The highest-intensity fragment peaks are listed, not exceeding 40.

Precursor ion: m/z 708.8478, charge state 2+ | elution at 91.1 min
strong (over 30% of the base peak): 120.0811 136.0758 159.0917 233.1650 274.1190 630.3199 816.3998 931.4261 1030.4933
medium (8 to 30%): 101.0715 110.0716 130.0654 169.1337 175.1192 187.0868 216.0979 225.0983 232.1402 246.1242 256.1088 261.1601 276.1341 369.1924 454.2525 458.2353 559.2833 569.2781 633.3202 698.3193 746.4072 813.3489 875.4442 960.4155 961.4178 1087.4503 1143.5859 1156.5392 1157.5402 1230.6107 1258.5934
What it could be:
* WSLVDWATPEGR (confidence 0.99)
Chemical formula: C65H93N17O19
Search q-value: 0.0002
Measured neutral mass: 1415.681 Da
Fragment annotation:
* 159.09 = immonium W
* 175.12 = y1
* 232.14 = y2
* 246.12 = a2
* 256.11 = b2-H2O
* 274.12 = b2
* 369.19 = b3-H2O
* 458.24 = y4
* 559.28 = y5
* 630.32 = y6
* 816.40 = y7
* 931.43 = y8
* 1030.49 = y9
* 1143.59 = y10
* 1230.61 = y11
Probably co-isolated: GAIEDHFDMAYELEDTLR (3+), giving y5 633.32, y6 746.41, y7 875.44, b10 1087.45

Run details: The sample comes from Methylocystis hydrogenophila. The peptides come from proteins digested with trypsin. Data were collected on Q Exactive.